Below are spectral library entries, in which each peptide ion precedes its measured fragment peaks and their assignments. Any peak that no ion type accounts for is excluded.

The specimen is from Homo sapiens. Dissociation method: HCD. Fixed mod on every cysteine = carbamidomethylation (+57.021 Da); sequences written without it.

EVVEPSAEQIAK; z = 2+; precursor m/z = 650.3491
{101.072, 8} [Q immonium]
{102.056, 17} [a1]
{129.103, 38} [y1-H2O]
{130.087, 15} [y1-NH3]
{147.114, 35} [y1]
{159.077, 7} [internal SA]
{185.093, 8} [internal PS]
{201.088, 7} [internal AE]
{201.125, 86} [a2]
{211.109, 16} [b2-H2O]
{218.152, 7} [y2]
{229.120, 85} [b2]
{310.178, 25} [b3-H2O]
{328.189, 15} [b3]
{422.236, 49} [y8^2+]
{626.315, 9} [internal PSAEQI]
{746.411, 13} [y7]
{843.462, 100} [y8]
{954.489, 10} [y9-H2O]
{972.506, 17} [y9]
{1071.575, 13} [y10]
{1072.582, 13} [y10 M+1]
Estimated probability: 99%

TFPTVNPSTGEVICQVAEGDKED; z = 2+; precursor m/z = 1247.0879
{120.082, 6} [F immonium]
{171.113, 20} [internal VA]
{181.098, 61} [internal PT-H2O]
{199.109, 31} [internal PT]
{201.125, 5} [internal TV]
{221.130, 33} [a2]
{249.124, 23} [b2]
{258.146, 4} [internal KE]
{280.168, 40} [internal PTV-H2O]
{298.177, 23} [internal PTV]
{346.177, 6} [b3]
{391.184, 16} [y3]
{399.226, 5} [internal GEVI]
{412.222, 100} [internal PTVN]
{429.215, 20} [b4-H2O]
{506.212, 5} [y4]
{518.302, 5} [a5]
{528.285, 29} [b5-H2O]
{546.296, 16} [b5]
{563.233, 30} [y5]
{571.273, 7} [internal PSTGEV]
{642.324, 17} [b6-H2O]
{660.340, 9} [b6]
{674.269, 8} [y6-H2O]
{692.275, 17} [y6]
{763.310, 48} [y7]
{862.387, 9} [y8]
{917.408, 18} [y17^2+]
{990.419, 6} [y9]
{1114.009, 8} [y21-H2O^2+]
{1123.029, 60} [y21^2+]
{1150.464, 27} [y10]
{1263.549, 29} [y11]
{1548.671, 14} [y14]
{1549.684, 15} [y14 M+1]
{1736.755, 7} [y16]
{1833.824, 36} [y17]
{1947.831, 20} [y18]
Estimated probability: 99%

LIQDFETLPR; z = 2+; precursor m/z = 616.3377
{86.097, 100} [L/I immonium]
{101.071, 18} [Q immonium]
{102.055, 7} [E immonium]
{120.081, 30} [F immonium]
{175.119, 11} [y1]
{187.144, 6} [internal TL-CO]
{197.128, 2} [internal TL-H2O]
{199.180, 50} [a2]
{215.139, 15} [internal TL]
{227.175, 13} [b2]
{242.149, 5} [internal IQ]
{244.092, 7} [internal QD]
{249.124, 6} [internal FE-CO]
{255.145, 5} [y2-NH3]
{272.172, 17} [y2]
{277.118, 3} [internal FE]
{385.256, 7} [y3]
{486.303, 16} [y4]
{494.248, 19} [y8-H2O^2+]
{762.415, 21} [y6]
{877.439, 36} [y7]
{960.508, 3} [b8]
{988.474, 12} [y8-NH3]
{1005.498, 47} [y8]
Estimated probability: 99%